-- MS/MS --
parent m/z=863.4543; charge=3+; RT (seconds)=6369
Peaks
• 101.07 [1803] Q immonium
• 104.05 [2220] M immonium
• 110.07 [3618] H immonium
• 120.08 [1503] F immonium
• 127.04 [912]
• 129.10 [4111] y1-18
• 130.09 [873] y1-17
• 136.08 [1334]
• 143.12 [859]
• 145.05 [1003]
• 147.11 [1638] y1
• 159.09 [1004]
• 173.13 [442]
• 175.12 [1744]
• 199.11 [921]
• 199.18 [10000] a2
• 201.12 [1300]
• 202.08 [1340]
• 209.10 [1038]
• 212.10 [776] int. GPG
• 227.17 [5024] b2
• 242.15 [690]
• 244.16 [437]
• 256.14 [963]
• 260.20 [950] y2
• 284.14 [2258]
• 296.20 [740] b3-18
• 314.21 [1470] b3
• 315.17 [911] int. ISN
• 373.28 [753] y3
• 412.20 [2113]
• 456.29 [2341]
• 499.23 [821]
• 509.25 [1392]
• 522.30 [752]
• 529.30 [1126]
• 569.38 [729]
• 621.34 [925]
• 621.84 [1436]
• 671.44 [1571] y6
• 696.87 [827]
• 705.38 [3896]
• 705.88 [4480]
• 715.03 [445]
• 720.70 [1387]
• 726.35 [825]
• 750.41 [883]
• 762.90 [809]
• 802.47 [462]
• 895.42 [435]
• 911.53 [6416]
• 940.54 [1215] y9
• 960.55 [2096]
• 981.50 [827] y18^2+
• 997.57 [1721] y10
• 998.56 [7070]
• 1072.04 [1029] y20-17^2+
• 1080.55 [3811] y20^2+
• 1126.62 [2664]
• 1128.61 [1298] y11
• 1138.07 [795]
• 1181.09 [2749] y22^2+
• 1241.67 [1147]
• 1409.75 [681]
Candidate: LISNPTNFNHIAHMGPGDGIQILK as its M+1 isotope
Assignment confidence: 0.90
Modifications: none
Matched intensity: 44%
Protein: Serine/threonine-protein kinase MRCK alpha (CDC42BPA, Q5VT25)
Protein positions: 1570-1593
Precursor neutral mass: 2587.341 Da (M+1 peak)

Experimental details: Sample species: Homo sapiens. Recorded for this sample: method: strong cation exchange fractionation; extract: strong cation exchange peptide fraction; fraction: SCX fraction X. Digestion of the proteins employed trypsin. Note that fragmentation was by HCD.